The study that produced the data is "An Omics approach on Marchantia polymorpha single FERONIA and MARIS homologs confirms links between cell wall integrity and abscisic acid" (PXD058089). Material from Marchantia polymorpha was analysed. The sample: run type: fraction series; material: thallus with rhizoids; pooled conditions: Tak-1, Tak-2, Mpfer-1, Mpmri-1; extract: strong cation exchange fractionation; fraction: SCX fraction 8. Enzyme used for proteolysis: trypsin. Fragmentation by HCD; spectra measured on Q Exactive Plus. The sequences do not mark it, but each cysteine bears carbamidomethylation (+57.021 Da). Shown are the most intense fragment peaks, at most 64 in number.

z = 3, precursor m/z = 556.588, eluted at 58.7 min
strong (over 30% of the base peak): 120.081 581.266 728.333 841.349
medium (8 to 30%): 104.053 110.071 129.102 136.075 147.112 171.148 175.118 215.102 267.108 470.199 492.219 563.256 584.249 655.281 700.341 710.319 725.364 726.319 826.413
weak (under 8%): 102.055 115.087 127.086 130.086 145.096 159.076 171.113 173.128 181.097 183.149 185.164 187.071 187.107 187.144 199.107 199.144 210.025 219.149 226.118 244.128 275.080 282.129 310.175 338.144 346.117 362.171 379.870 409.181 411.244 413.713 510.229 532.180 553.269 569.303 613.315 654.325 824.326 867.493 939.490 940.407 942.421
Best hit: HEAATAFVDAANCYK - 0.99
Modified residues: only the fixed ones
Elemental formula: C72H106N20O24S
Share of listed intensity explained: 78%
Bonds covered: 13 of 14
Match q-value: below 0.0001
Neutral mass: 1666.742 Da
Identified fragments: Imm-F = 120.081 | b6 = 581.266 | y7 = 841.349 | b7 = 728.333 | y1-H2O = 129.102 | b6-H2O = 563.256 | y5 = 655.281 | y6 = 726.319 | y1 = 147.112 | y4 = 584.249 | Imm-H = 110.071 | Imm-Y = 136.075 | y3 = 470.199 | b7-H2O = 710.319 | b5-H2O = 492.219 | int(VD) = 215.102 | a7 = 700.341 | b2 = 267.108 | y1-NH3 = 130.086 | y8 = 940.407 | int(DA) = 187.071 | b4 = 409.181 | b5 = 510.229 | y2 = 310.175 | int(DA-CO) = 159.076 | int(AAT-H2O) = 226.118 | int(VD-CO) = 187.107 | b3 = 338.144 | int(ANC) = 346.117 | b9 = 942.421 | a6 = 553.269 | int(FVD) = 362.171 | int(NC) = 275.080 | y7-NH3 = 824.326 | Imm-E = 102.055 | int(AAT) = 244.128 | b6-H2O²⁺ = 282.129